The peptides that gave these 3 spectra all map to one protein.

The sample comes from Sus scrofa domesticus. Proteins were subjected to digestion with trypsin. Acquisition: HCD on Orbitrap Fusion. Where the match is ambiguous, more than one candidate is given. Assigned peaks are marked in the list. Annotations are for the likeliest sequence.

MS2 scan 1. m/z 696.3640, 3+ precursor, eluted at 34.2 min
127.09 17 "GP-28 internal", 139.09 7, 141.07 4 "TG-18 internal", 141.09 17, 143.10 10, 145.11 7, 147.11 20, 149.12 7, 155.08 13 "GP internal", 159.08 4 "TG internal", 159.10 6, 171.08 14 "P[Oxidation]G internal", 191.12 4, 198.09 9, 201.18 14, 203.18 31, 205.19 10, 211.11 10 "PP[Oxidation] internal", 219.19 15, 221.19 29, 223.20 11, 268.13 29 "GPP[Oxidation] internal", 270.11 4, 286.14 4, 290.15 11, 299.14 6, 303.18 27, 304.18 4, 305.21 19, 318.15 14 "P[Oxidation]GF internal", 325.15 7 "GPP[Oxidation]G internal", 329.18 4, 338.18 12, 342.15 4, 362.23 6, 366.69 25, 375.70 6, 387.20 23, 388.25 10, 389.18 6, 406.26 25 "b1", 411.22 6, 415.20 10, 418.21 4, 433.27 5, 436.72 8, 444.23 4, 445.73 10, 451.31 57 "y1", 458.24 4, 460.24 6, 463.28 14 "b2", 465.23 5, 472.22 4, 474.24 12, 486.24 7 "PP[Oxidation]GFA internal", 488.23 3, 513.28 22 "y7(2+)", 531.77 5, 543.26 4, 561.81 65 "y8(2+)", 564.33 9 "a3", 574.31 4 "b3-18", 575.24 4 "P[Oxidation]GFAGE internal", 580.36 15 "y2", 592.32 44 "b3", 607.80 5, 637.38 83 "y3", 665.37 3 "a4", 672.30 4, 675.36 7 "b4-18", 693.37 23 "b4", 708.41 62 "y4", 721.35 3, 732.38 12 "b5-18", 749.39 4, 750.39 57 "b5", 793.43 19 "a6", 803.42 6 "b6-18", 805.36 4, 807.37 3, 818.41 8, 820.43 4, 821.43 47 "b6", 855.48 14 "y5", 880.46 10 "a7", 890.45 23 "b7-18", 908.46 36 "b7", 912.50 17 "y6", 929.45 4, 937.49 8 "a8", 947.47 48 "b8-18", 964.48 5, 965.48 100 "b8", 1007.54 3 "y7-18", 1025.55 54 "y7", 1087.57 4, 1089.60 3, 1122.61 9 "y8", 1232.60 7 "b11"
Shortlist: {"[iTRAQ8plex]-TGETGASGPP[Oxidation]GFAGEK[iTRAQ8plex]": "very likely"}

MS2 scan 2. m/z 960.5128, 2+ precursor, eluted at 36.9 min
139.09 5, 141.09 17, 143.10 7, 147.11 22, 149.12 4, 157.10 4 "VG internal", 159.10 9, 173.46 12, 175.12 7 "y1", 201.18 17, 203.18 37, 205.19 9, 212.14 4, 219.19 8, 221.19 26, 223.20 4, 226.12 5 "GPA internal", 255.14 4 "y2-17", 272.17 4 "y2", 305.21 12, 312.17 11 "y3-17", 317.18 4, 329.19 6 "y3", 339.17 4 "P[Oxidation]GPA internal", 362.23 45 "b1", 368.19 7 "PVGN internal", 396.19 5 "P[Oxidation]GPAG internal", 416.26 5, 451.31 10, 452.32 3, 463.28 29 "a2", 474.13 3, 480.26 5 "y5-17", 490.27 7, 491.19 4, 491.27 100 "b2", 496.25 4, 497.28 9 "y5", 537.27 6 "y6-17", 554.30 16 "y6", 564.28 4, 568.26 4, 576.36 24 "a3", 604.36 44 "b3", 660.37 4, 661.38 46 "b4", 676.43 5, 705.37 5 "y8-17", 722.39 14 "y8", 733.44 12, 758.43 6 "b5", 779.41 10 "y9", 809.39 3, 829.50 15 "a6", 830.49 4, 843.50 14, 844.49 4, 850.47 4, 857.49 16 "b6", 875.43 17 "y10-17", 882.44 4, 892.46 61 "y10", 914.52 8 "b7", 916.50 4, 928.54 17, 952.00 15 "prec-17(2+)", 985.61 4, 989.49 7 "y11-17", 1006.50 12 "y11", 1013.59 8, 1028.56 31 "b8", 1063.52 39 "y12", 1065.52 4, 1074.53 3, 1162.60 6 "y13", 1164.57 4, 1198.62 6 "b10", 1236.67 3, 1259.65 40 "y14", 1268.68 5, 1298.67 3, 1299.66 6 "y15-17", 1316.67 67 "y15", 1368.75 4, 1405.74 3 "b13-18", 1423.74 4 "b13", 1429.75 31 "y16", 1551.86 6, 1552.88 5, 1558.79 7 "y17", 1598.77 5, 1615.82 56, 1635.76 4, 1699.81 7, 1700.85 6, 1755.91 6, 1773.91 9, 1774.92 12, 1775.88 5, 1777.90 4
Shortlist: {"[iTRAQ8plex]-GELGPVGNP[Oxidation]GPAGPAGPR": "very likely"}

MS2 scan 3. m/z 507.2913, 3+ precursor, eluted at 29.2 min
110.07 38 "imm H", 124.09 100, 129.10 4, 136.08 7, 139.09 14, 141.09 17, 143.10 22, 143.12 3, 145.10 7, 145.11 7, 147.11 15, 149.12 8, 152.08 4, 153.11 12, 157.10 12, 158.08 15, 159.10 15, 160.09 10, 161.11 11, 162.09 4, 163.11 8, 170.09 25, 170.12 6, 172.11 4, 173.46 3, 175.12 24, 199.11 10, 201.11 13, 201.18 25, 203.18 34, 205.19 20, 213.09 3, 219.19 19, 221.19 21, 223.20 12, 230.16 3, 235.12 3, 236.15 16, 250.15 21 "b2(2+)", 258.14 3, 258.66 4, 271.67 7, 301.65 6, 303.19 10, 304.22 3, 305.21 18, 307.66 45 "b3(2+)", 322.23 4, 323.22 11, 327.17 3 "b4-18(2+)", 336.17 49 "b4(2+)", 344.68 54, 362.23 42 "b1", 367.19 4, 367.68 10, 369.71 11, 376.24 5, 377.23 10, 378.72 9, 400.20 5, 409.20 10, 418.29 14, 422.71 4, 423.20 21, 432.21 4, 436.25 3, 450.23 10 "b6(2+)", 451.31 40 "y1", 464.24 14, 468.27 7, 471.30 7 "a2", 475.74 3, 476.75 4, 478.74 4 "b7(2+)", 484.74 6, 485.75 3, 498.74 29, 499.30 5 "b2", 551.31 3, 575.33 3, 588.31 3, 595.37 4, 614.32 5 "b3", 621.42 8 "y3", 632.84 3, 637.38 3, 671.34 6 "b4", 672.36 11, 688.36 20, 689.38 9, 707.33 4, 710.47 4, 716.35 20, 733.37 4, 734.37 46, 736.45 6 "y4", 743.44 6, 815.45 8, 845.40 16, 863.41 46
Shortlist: {"[iTRAQ8plex]-GHN[Deamidated]GLDGLK[iTRAQ8plex]": "near certain"}

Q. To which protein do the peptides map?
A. Alpha2 chain of type I collagen (COL1A2, A0A1S7J1Y9).

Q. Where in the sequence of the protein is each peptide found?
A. GHNGLDGLK (181-189), GELGPVGNPGPAGPAGPR (265-282), TGETGASGPPGFAGEK (831-846).

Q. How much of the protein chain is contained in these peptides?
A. That is 43 of 1366 residues, so 3%.